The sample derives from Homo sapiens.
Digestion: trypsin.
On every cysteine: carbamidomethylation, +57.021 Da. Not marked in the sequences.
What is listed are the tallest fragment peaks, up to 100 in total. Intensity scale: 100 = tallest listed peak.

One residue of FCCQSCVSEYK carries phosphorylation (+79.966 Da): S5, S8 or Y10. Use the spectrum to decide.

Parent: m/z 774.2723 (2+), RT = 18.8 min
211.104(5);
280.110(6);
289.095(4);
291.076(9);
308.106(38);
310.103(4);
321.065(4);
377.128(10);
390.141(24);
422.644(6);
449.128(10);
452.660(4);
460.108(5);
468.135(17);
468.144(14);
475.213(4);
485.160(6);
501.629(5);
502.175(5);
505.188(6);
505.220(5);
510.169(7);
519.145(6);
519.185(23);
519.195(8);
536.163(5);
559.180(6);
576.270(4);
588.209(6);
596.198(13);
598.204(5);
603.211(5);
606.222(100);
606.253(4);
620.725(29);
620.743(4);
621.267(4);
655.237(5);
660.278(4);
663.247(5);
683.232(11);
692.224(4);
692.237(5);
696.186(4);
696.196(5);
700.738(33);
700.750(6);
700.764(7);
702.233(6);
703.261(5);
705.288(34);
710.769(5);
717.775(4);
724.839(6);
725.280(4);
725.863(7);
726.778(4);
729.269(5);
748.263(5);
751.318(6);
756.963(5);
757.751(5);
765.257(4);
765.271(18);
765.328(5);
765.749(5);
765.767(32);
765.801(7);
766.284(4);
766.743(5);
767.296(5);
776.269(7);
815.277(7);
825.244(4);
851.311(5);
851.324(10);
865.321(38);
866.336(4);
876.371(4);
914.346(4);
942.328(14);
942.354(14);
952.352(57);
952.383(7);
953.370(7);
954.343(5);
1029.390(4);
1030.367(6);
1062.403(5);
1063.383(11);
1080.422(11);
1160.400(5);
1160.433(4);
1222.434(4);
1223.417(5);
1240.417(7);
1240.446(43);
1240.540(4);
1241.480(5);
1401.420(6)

Looking at y2 at 390.141 and y3 at 519.185, the match is with Y10, not with S8. y4 at 606.222, y5 at 705.288 and y6 at 865.321 will fit Y10 but will not fit S5. Y10 carries the modification: FCCQSCVSEY[Phospho]K.

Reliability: secure, 99%
Fragment assignments:
a2	280.11
b2	308.11
y2	390.14
CCQ internal	449.13
b3	468.14
y3	519.19
CCQS internal	536.16
VSEY[Phospho] internal	559.18
y4-H2O	588.21
b4	596.20
y4	606.22
y9++	620.73
a5	655.24
b5	683.23
y10-NH3++	692.22
y10++	700.74
y5	705.29
precursor-H3PO4++	725.28
precursor-H2O++	765.27
precursor-NH3++	765.77
b6-H2O	825.24
y6	865.32
b7	942.33
y7	952.35
y8-H2O	1062.40
y8-NH3	1063.38
y8	1080.42
y9-H2O	1222.43
y9-NH3	1223.42
y9	1240.45
b10	1401.42